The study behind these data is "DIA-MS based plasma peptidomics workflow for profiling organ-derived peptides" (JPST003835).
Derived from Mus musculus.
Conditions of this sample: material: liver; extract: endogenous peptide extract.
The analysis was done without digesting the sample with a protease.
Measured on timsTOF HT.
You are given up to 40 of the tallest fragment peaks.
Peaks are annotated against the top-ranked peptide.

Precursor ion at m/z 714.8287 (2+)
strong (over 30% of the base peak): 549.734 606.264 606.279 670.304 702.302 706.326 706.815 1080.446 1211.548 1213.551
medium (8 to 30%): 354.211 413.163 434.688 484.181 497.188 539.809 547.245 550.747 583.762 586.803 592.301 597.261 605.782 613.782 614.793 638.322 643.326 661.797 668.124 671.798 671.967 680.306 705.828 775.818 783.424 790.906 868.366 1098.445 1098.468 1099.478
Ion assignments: 434.688: b8 2+, 549.734: b10 2+, 597.261: b11-H2O 2+, 606.279: b11 2+, 638.322: b6, 661.797: b12-NH3 2+, 670.304: b12 2+, 705.828: prec-H2O 2+, 706.326: prec-NH3 2+, 868.366: b8, 1080.446: b10-H2O, 1098.468: b10, 1099.478: b10 M+1, 1211.548: b11
Peptide matches:
  PKGPEEDDETIQA (highly likely, 90%)
Theoretical neutral mass: 1427.6416 Da | Mass error: +0.9 ppm | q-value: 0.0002 | Protein's organism: Mus musculus | Residues whose order the peaks leave open: P1-E6, E9-T10